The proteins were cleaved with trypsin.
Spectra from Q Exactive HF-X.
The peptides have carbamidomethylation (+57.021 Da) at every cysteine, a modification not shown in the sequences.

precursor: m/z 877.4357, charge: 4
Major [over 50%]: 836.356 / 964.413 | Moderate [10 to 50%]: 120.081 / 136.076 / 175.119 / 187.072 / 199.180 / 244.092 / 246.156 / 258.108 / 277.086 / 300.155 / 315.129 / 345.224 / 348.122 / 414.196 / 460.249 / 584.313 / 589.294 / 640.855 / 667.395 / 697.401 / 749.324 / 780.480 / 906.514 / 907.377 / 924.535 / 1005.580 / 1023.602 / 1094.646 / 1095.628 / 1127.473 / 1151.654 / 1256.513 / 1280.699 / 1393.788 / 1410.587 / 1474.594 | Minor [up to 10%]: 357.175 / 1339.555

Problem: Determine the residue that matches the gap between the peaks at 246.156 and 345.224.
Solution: They sit 99.068 apart, and that matches valine (V) (residue mass 99.068).

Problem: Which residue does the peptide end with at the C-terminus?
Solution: R, arginine.

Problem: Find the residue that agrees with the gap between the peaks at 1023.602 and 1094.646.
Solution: A residue mass of 71.037, that of alanine (A), matches the observed gap of 71.044.

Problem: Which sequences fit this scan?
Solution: ILGVHFIGSVAGELINEAVLAM[Oxidation]EYGASCEDVAR 0.99

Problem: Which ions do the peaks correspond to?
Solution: [(120.081, "imm. F"), (136.076, "imm. Y"), (175.119, "y1"), (187.072, "internal GE"), (199.180, "a2"), (244.092, "internal NE"), (246.156, "y2"), (258.108, "internal AGE"), (277.086, "internal M[Oxidation]E"), (300.155, "internal GEL"), (315.129, "internal NEA"), (345.224, "y3"), (348.122, "internal AM[Oxidation]E"), (357.175, "internal INE"), (414.196, "internal NEAV"), (460.249, "y4"), (589.294, "y5"), (640.855, "b13++"), (667.395, "b6"), (697.401, "b14++"), (749.324, "y6"), (780.480, "b7"), (836.356, "y7"), (906.514, "b9-H2O"), (907.377, "y8"), (924.535, "b9"), (964.413, "y9"), (1005.580, "b10-H2O"), (1023.602, "b10"), (1094.646, "b11"), (1127.473, "y10"), (1151.654, "b12"), (1256.513, "y11"), (1280.699, "b13"), (1339.555, "y12-CH4SO"), (1393.788, "b14"), (1410.587, "y13-CH4SO"), (1474.594, "y13")]

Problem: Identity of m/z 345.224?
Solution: The annotation at m/z 345.224 is y3, which stands for the last 3 residues (VAR), charge 1+.

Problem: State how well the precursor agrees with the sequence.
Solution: Theoretical m/z 877.4378; mass error -2.4 ppm.

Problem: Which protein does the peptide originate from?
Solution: Dihydrolipoyl dehydrogenase (DPMN_117738, A0A9D4GJK4, Dreissena polymorpha), residues 447 to 479.

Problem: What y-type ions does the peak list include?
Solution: y1, y2, y3, y4, y5, y6, y7, y8, y9, y10, y11 and y13.